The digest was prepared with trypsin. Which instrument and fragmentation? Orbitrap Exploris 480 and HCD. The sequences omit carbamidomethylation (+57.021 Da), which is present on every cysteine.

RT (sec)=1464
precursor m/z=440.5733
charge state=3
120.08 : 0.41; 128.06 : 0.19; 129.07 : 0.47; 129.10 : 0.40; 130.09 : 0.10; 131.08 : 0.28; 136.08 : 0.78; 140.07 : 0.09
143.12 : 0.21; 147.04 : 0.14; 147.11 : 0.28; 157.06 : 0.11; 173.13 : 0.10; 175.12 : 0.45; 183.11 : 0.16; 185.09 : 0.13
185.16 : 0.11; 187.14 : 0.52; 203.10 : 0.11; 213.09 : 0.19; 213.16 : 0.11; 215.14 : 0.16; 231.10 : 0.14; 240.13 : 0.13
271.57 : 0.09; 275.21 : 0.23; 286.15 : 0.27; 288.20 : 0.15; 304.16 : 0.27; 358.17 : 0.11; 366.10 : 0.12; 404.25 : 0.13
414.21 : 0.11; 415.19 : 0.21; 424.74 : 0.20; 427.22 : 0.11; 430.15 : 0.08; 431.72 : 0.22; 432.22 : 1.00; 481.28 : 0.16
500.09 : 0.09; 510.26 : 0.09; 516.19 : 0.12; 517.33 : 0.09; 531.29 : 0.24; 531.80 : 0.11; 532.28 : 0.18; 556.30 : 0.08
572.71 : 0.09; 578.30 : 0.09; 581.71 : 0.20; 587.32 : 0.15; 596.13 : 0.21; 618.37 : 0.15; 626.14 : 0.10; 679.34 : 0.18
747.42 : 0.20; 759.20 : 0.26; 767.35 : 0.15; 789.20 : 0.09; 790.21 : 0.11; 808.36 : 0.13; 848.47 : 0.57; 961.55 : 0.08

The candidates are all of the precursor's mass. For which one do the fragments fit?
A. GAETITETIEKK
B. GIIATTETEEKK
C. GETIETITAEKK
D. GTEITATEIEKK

Option A: GAETITETIEKK.

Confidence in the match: 0.99
Fragment assignments: {"y1": 147.11, "y2": 275.21, "y3": 404.25, "y4": 517.33, "y5": 618.37, "y6": 747.42, "y7": 848.47, "y7++": 424.74, "y8": 961.55, "y8++": 481.28, "y9++": 531.80, "b2": 129.07, "y1-H2O": 129.10, "y1-NH3": 130.09, "y10-H2O++": 587.32}